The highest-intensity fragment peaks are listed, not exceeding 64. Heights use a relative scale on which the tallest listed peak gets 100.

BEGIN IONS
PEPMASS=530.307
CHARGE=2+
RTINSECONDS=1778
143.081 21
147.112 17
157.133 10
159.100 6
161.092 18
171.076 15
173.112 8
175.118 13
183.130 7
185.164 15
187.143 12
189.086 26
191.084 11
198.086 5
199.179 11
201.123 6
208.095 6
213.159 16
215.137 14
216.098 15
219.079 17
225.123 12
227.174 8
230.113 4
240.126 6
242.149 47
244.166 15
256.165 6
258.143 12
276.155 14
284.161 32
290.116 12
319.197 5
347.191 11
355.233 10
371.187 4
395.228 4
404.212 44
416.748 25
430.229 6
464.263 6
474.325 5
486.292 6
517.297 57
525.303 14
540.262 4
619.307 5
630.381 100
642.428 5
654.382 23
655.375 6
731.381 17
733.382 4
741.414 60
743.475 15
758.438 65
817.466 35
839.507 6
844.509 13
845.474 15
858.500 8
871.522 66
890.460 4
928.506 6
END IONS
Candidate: STLQILGAEK - confident
Mods: none
Molecular formula: C46H82N12O16
Calculated monoisotopic mass: 1058.5972 Da
Intensity explained: 60%
Bond coverage: 8 of 9
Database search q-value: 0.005
Specificity: one end was not made by the enzyme
Assigned peaks: [(147.112, "y1"), (276.155, "y2"), (347.191, "y3"), (404.212, "y4"), (517.297, "y5"), (630.381, "y6"), (758.438, "y7"), (871.522, "y8"), (189.086, "b2"), (430.229, "b4"), (258.143, "y2-H2O"), (741.414, "y7-NH3"), (171.076, "b2-H2O"), (284.161, "b3-H2O"), (525.303, "b5-H2O"), (161.092, "a2"), (187.143, "int(TL-CO)"), (199.179, "int(IL-CO)"), (215.137, "int(TL)"), (227.174, "int(IL)"), (242.149, "int(LQ)"), (355.233, "int(LQI)")]

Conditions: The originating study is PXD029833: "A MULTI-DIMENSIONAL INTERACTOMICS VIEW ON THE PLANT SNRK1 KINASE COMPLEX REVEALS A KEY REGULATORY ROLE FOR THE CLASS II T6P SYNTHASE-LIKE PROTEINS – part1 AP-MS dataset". In terms of species, the sample is from Arabidopsis thaliana. For digestion, trypsin was used.